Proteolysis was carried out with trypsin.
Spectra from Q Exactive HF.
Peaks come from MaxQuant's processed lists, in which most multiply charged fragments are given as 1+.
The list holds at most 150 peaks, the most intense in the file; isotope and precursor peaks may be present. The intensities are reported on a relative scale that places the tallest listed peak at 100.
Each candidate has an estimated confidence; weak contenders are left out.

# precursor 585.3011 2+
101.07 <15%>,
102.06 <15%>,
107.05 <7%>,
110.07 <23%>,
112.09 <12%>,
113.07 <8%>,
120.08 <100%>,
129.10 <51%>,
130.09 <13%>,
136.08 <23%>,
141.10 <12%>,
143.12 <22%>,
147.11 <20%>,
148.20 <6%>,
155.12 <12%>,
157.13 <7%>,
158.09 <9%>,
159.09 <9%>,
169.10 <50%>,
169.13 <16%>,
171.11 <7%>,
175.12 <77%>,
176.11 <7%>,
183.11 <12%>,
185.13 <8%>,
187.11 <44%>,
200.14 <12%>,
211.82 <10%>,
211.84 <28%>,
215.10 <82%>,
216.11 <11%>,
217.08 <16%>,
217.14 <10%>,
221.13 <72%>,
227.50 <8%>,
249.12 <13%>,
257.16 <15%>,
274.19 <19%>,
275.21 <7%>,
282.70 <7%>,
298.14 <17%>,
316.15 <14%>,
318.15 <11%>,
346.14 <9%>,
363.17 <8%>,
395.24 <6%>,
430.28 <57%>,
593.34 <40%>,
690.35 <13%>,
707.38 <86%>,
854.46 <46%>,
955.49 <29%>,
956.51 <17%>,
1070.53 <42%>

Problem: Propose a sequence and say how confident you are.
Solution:
* VDTFNYGVVR, probability 0.99

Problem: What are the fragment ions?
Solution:
m/z 112.09: imm(R-NH3)
m/z 120.08: imm(F)
m/z 136.08: imm(Y)
m/z 158.09: y1-NH3
m/z 175.12: y1
m/z 187.11: a2
m/z 215.10: b2
m/z 216.11: b2+i
m/z 217.08: int DT
m/z 221.13: int TF-CO
m/z 249.12: int TF
m/z 257.16: y2-NH3
m/z 274.19: y2
m/z 298.14: b3-H2O
m/z 316.15: b3
m/z 363.17: int TFN
m/z 430.28: y4
m/z 593.34: y5
m/z 690.35: y6-NH3
m/z 707.38: y6
m/z 854.46: y7
m/z 955.49: y8
m/z 1070.53: y9

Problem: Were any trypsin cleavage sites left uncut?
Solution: Count: 0.

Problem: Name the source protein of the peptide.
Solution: cytochrome-c oxidase (ccoN, Q0K9A6), residues 10 to 19.